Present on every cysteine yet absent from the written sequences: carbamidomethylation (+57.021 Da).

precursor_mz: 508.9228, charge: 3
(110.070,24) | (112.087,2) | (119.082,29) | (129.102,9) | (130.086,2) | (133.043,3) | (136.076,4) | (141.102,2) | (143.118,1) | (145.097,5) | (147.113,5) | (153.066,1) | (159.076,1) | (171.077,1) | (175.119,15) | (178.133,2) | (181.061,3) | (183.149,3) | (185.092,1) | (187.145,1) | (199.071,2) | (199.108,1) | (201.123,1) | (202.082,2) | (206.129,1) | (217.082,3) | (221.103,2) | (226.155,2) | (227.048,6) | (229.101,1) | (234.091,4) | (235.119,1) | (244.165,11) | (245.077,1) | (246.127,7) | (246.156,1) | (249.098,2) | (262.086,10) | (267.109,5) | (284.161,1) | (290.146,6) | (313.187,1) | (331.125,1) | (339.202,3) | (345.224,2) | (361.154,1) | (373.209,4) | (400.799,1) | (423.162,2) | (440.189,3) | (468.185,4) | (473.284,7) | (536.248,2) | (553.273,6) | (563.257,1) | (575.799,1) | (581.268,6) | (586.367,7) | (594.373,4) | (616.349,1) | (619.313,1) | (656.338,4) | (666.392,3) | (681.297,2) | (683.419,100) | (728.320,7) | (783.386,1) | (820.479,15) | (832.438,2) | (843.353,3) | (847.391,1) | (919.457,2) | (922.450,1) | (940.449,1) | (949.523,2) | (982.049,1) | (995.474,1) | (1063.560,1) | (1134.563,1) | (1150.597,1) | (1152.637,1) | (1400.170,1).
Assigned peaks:
  175.119 y1
  246.156 y2
  345.224 y3
  473.284 y4
  586.367 y5
  683.419 y6
  820.479 y7
  949.523 y8
  1063.560 y9
  1150.597 y10
  575.799 y10++
  262.086 b2
  666.392 y6-NH3
  234.091 a2
  201.123 internal LS
  202.082 internal SN
  235.119 internal HP
  249.098 internal EH-H2O
  267.109 internal EH
  331.125 internal SNE
  339.202 internal PLQ
  361.154 internal CLS
  468.185 internal SNEH
  110.070 immonium H
  112.087 immonium R-NH3
  133.043 immonium C(cam)
Likeliest peptide: TCLSNEHPLQVAR 0.99
PTMs: only the fixed ones
Elemental formula: C63H105N21O21S
Calculated monoisotopic mass: 1523.7515 Da
Precursor mass error: -3.2 ppm
Bonds covered: 11 of 12
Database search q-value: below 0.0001
Protein: 26S proteasome regulatory subunit 7 (G4V969)
Protein positions: 85-97
Observed mass: 1523.747 Da
Order not shown by the fragments: T1-C2

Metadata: Sampled organism(s): Schistosoma mansoni. Sample conditions: material: esophageal fragment; time: adult, 45 days after mouse infection. Digestion: trypsin.